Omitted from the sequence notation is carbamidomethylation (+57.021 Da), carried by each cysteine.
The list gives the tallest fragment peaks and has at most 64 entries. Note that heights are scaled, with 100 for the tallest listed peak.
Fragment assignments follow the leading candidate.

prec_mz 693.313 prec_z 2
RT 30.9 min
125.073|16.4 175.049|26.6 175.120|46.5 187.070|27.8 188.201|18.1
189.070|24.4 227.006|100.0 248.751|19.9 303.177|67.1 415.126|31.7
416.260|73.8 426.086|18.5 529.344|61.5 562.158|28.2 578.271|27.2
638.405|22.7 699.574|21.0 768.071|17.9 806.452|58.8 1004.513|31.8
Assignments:
y(1) 175.120
y(2) 303.177
y(3) 416.260
y(4) 529.344
y(6) 806.452
b(2) 187.070
y(8)-CH4SO 1004.513
b(4)-H2O 415.126
b(5)-H2O 562.158
GM internal 189.070
What it could be:
  EGMDM(+15.99)NYIIQR	0.95
Elemental formula: C57H92N16O20S2 | Share of listed intensity explained: 61% | Backbone bonds with an ion: 6 of 10 | Protein match: SAP30-binding protein (SAP30BP, Q9UHR5) | Location: 145-155 | Precursor neutral mass: 1384.611 Da | Order not shown by the fragments: E1-G2, M3-M5, N6-Y7

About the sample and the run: The specimen is from Homo sapiens. Experimental condition: treatment: bait: KAT6A-P300 fusion. Protein cleavage by trypsin. The measurements used Orbitrap Exploris 480 as the mass spectrometer and HCD for fragmentation.